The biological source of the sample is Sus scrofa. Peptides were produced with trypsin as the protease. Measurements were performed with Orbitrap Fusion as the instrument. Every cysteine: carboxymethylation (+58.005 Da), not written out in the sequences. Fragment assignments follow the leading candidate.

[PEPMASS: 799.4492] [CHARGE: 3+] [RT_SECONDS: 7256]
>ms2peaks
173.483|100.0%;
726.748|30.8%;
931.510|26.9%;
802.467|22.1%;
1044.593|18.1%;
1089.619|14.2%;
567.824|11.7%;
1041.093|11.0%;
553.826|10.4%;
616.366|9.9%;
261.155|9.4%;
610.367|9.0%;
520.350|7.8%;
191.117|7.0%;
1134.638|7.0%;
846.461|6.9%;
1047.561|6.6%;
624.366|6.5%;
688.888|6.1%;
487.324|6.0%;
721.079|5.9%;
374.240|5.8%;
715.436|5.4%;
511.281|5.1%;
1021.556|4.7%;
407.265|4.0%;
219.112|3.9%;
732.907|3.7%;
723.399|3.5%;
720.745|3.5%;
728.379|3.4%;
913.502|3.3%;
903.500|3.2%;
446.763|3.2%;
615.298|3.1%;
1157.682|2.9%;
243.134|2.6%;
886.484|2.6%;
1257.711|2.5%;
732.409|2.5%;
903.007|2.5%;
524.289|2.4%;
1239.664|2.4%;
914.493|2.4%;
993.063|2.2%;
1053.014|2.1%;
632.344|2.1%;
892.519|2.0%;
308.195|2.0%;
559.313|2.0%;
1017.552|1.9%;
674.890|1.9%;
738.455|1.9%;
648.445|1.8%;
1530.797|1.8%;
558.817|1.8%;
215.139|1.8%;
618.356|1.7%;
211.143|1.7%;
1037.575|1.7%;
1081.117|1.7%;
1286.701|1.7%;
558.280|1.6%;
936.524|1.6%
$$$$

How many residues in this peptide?
Residues: 21.

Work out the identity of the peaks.
y2 +NK: 261.16
y3 +I: 374.24
y4 +I: 487.32
y5 +E: 616.37
y6 +V: 715.44
y7 +S: 802.47
y8 +E: 931.51
y9 +L: 1044.59
y10 +I: 1157.68
y13 +EDE: 1530.80
y15 2+ +IK: 886.48
y18 2+ +PLV: 1041.09
y19 2+ +P: 1089.62
y19 3+: 726.75
b2 +FA: 219.11
b7: 738.46
b11: 1239.66
y8-H2O: 913.50
a2: 191.12
internal PPL: 308.20
internal PPLV: 407.27
internal PPLVI: 520.35
internal PPLVIK: 648.45

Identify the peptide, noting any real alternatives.
FAPPLVIKEDEILESVEIINK
Certainty: high, 99%